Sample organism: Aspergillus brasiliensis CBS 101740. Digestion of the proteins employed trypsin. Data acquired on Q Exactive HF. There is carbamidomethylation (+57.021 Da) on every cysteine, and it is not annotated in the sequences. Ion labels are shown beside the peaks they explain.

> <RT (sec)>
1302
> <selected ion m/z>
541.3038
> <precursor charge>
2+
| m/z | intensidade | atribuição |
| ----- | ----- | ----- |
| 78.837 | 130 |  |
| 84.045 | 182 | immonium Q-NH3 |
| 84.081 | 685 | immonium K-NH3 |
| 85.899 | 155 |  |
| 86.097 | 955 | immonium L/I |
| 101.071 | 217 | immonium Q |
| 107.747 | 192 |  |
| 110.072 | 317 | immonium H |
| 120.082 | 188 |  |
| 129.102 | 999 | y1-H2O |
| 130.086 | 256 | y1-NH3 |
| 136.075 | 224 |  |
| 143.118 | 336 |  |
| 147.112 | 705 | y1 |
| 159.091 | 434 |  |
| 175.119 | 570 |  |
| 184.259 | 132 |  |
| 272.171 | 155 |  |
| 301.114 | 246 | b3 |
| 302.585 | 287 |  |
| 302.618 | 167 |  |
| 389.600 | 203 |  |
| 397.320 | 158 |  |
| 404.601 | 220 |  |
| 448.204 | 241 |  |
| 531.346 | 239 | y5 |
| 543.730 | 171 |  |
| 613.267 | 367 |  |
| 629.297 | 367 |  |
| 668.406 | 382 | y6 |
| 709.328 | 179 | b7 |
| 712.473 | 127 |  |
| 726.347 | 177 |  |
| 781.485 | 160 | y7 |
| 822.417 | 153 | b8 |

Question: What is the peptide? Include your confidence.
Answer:
1. DGQLHGTILK (99%)

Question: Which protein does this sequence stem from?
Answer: alpha-glucosidase (ASPBRDRAFT_130580, A0A1L9UCF5), residues 71 to 80.

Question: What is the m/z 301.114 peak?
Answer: The peak at m/z 301.114 belongs to b3, i.e. the first 3 residues (DGQ), charge 1+.